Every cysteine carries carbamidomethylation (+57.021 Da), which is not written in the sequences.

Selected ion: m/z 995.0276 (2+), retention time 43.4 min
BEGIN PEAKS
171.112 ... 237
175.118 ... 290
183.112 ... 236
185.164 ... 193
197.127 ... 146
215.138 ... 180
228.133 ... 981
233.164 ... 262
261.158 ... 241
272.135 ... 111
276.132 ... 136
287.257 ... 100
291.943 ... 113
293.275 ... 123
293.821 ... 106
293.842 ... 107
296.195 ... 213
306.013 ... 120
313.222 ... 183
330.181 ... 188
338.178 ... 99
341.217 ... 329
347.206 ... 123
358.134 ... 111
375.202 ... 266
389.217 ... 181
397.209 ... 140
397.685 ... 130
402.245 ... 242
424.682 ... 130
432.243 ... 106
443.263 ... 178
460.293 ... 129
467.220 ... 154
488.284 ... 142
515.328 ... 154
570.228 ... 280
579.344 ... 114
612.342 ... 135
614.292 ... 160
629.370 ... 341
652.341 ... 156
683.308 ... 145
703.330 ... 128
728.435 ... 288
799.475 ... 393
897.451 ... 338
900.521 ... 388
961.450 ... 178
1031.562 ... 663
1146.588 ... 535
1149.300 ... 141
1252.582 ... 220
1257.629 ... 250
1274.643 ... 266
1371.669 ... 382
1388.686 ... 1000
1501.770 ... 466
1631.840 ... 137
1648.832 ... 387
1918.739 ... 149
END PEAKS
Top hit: GAVIFINQDMTAVNLLNR
Chance of being right: 99%
Modified residues: none; Chemical formula: C87H145N25O26S; Calculated mass: 1988.0513 Da; Precursor error: -5.4 ppm; Explained intensity: 62%; Backbone bonds with an ion: 14 of 17; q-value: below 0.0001; Protein match: 3,4-dihydroxy-2-butanone 4-phosphate synthase (ribB, A5FI32); Species: Flavobacterium johnsoniae; Measured neutral mass: 1988.041 Da
Fragment matches:
| m/z | ion |
|---|---|
| 1388.69 | y12 |
| 228.13 | b3 |
| 1031.56 | y9 |
| 1146.59 | y10 |
| 1501.77 | y13 |
| 799.48 | y7 |
| 900.52 | y8 |
| 1648.83 | y14 |
| 1371.67 | y12-NH3 |
| 629.37 | y5 |
| 341.22 | b4 |
| 175.12 | y1 |
| 728.44 | y6 |
| 375.20 | int FIN |
| 1274.64 | y11 |
| 233.16 | int IF-CO |
| 1257.63 | y11-NH3 |
| 402.25 | y3 |
| 261.16 | int IF |
| 171.11 | int AV |
| 313.22 | a4 |
| 515.33 | y4 |
| 488.28 | b5 |
| 612.34 | y5-NH3 |
| 272.14 | y2-NH3 |
| 358.13 | int NQD |

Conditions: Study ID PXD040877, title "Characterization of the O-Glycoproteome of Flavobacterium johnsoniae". The biological material was derived from Flavobacterium johnsoniae UW101. Experimental condition: strain: UW101; material: soluble fraction; extract: SDS-PAGE gel bands, trypsin digest. enzyme=trypsin. MS/MS acquired on Orbitrap Fusion Lumos.